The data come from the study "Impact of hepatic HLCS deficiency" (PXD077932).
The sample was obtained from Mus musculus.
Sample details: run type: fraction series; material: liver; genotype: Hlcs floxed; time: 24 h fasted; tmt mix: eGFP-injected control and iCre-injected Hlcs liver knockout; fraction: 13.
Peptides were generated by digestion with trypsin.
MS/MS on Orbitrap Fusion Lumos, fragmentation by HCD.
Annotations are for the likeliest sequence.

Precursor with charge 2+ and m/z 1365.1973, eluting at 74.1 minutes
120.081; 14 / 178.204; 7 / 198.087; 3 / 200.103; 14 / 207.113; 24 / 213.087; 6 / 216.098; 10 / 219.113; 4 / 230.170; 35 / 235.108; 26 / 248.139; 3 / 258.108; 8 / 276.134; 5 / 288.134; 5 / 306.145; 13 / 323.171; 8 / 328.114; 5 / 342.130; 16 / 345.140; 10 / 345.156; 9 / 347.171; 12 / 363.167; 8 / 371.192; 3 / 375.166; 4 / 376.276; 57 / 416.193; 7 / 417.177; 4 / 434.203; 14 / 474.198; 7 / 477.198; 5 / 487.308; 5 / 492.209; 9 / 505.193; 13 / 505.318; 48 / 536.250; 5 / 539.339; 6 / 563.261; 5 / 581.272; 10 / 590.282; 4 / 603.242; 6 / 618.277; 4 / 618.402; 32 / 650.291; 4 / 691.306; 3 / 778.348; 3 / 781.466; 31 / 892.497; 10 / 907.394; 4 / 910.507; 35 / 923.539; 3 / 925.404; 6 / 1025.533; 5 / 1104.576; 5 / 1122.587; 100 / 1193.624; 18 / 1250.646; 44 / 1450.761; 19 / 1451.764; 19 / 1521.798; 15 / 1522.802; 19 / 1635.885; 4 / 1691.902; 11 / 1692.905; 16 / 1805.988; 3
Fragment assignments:
  376.28 y1
  505.32 y2
  618.40 y3
  781.47 y4
  910.51 y5
  1025.53 y6
  1122.59 y7
  1193.62 y8
  1250.65 y9
  1450.76 y11
  1521.80 y12
  1691.90 y14
  235.11 b2
  306.15 b3
  434.20 b4
  581.27 b5
  925.40 b8
  487.31 y2-H2O
  892.50 y5-H2O
  1104.58 y7-H2O
  288.13 b3-H2O
  416.19 b4-H2O
  417.18 b4-NH3
  563.26 b5-H2O
  650.29 b6-H2O
  778.35 b7-H2O
  907.39 b8-H2O
  207.11 a2
  198.09 internal SQ-H2O
  200.10 internal AQ
  213.09 internal PD
  216.10 internal SQ
  219.11 internal FA
  248.14 internal QF-CO
  258.11 internal QE
  276.13 internal QF
  342.13 internal PDE
  345.14 internal SQE
  345.16 internal QFS-H2O
  347.17 internal FAQ
  363.17 internal QFS
  371.19 internal QEI
  492.21 internal FSQE
  505.19 internal PDEY
  618.28 internal PDEYI
  120.08 F immonium
  230.17 cleaved tag
  1451.76 y11 13C
  1522.80 y12 13C
  1692.91 y14 13C
ID: SFAQFSQEIGLASLGAPDEYIEK[TMT6plex]
How sure: 99%
Modifications: a TMT 6/10/11-plex tag on K23
Chemical formula: C121[13C]4H190N27[15N]O40
Calculated monoisotopic mass: 2728.3799 Da
Precursor mass error: +0.1 ppm
Intensity explained: 92%
Bonds covered: 17 of 22
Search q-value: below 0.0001
Species: Mus musculus
Precursor neutral mass: 2728.380 Da
Residues the ladder does not order: S1-F2, S6-E8, G10-L11, S13-L14